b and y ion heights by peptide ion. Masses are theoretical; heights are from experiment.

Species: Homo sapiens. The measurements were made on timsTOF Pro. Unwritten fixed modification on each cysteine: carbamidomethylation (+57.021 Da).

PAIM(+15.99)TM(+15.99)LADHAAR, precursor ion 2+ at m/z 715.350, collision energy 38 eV
246.156 81 y2+
282.181 81 b3+
317.193 56 y3+
429.217 98 b4+
454.252 100 y4+
569.279 56 y5+
640.316 69 y6+
677.300 56 b6+
753.400 51 y7+
790.384 76 b7+
900.436 44 y8+
976.448 21 b9+
1001.483 29 y9+
1113.507 34 b10+
1148.519 86 y10+
1184.544 45 b11+
1255.581 56 b12+
1261.603 10 y11+

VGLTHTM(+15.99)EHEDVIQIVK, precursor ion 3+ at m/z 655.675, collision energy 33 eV
246.181 36 y2+
359.265 28 y3+
371.229 6 b4+
487.324 32 y4+
508.288 19 b5+
511.740 71 b9++
540.806 29 y9++
576.261 30 b10++
600.408 43 y5+
605.327 35 y10++
609.336 21 b6+
633.775 80 b11++
678.845 31 y11++
683.309 59 b12++
699.476 13 y6+
729.369 47 y12++
739.851 52 b13++
756.371 6 b7+
797.898 31 y13++
803.880 13 b14++
814.503 31 y7+
848.422 38 y14++
860.422 20 b15++
904.964 23 y15++
909.956 52 b16++
933.475 100 y16++
943.546 35 y8+
1022.472 6 b9+
1080.605 27 y9+
1266.542 6 b11+
1365.610 5 b12+

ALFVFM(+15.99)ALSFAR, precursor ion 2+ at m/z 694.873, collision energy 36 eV
246.156 39 y2+
332.197 44 b3+
393.224 41 y3+
431.265 38 b4+
480.257 39 y4+
593.341 100 y5+
664.378 50 y6+
725.369 61 b6+
811.413 62 y7+
958.482 44 y8+
1057.550 20 y9+
1204.618 32 y10+

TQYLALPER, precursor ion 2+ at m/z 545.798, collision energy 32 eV
230.114 43 b2+
393.177 18 b3+
506.261 17 b4+
585.336 100 y5+
698.420 63 y6+
787.435 10 b7+
861.483 43 y7+

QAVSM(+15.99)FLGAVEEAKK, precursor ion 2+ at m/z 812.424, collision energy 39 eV
275.208 49 y2+
299.171 53 b3+
346.245 77 y3+
475.287 47 y4+
533.239 35 b5+
604.330 48 y5+
680.307 29 b6+
703.398 56 y6+
774.436 20 y7+
793.391 33 b7+
831.457 100 y8+
944.541 31 y9+
1020.518 19 b10+
1091.609 28 y10+
1149.561 18 b11+
1325.677 9 y12+

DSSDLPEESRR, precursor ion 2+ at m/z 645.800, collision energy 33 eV
290.098 68 b3+
405.125 31 b4+
418.252 68 y3+
518.209 61 b5+
547.295 49 y4+
615.262 100 b6+
676.337 94 y5+
744.305 30 b7+
773.390 12 y6+
873.347 12 b8+
886.474 51 y7+
1116.480 58 b10+

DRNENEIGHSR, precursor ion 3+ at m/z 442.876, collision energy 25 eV
262.151 21 y2+
285.161 21 y5++
315.136 15 b5++
379.657 19 b6++
386.178 17 b3+
399.210 16 y3+
436.199 18 b7++
456.231 100 y4+
515.221 15 b4+
533.239 17 b9++
569.315 23 y5+
629.264 39 b5+
698.358 12 y6+
758.306 41 b6+
812.401 10 y7+
928.412 8 b8+
941.444 14 y8+